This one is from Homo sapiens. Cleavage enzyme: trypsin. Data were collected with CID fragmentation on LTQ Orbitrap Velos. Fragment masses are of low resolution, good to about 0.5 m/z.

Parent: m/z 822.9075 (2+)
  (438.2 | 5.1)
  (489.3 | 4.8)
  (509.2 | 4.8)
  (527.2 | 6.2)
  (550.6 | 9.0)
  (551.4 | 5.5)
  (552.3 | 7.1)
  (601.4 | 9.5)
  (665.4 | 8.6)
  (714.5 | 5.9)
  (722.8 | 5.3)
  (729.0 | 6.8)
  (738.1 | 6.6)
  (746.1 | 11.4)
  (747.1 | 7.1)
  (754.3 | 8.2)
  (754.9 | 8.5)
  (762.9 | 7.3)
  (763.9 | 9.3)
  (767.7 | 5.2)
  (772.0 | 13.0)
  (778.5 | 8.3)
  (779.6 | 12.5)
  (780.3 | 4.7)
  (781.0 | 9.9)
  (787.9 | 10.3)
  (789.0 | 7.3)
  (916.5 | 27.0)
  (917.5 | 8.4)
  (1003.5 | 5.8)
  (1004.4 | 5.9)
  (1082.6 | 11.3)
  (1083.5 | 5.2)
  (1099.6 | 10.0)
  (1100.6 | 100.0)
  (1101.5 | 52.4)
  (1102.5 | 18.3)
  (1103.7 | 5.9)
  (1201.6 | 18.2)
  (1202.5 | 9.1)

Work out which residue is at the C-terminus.
K (lysine).

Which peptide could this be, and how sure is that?
AEDGATPSPSNETPK(+8)K(+8)
Match confidence: firm, 99%

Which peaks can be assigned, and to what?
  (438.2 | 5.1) ?
  (489.3 | 4.8) y(4)
  (509.2 | 4.8) ?
  (527.2 | 6.2) b(6)-H2O
  (550.6 | 9.0) ?
  (551.4 | 5.5) ?
  (552.3 | 7.1) ?
  (601.4 | 9.5) y(11)(2+) or y(5)-NH3
  (665.4 | 8.6) y(13)(2+)
  (714.5 | 5.9) ?
  (722.8 | 5.3) y(14)(2+)
  (729.0 | 6.8) ?
  (738.1 | 6.6) ?
  (746.1 | 11.4) b(15)(2+)
  (747.1 | 7.1) ?
  (754.3 | 8.2) ?
  (754.9 | 8.5) ?
  (762.9 | 7.3) ?
  (763.9 | 9.3) ?
  (767.7 | 5.2) ?
  (772.0 | 13.0) ?
  (778.5 | 8.3) y(15)-H2O(2+)
  (779.6 | 12.5) ?
  (780.3 | 4.7) ?
  (781.0 | 9.9) ?
  (787.9 | 10.3) y(15)(2+)
  (789.0 | 7.3) ?
  (916.5 | 27.0) y(8)
  (917.5 | 8.4) y(8) iso1
  (1003.5 | 5.8) y(9)
  (1004.4 | 5.9) ?
  (1082.6 | 11.3) y(10)-H2O
  (1083.5 | 5.2) ?
  (1099.6 | 10.0) ?
  (1100.6 | 100.0) y(10)
  (1101.5 | 52.4) y(10) iso1
  (1102.5 | 18.3) ?
  (1103.7 | 5.9) ?
  (1201.6 | 18.2) y(11)
  (1202.5 | 9.1) y(11) iso1

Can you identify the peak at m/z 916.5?
You are looking at y(8) at m/z 916.5, which corresponds to the last 8 residues (PSNETPKK), charge 1+.

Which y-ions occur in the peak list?
y4, y8, y9, y10, y11, y13, y14 and y15.

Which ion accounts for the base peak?
Assignment for m/z 1100.6: y(10), i.e. the last 10 residues (PSPSNETPKK), charge 1+.

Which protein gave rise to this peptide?
Myristoylated alanine-rich C-kinase substrate (MARCKS, P29966), residues 138 to 153.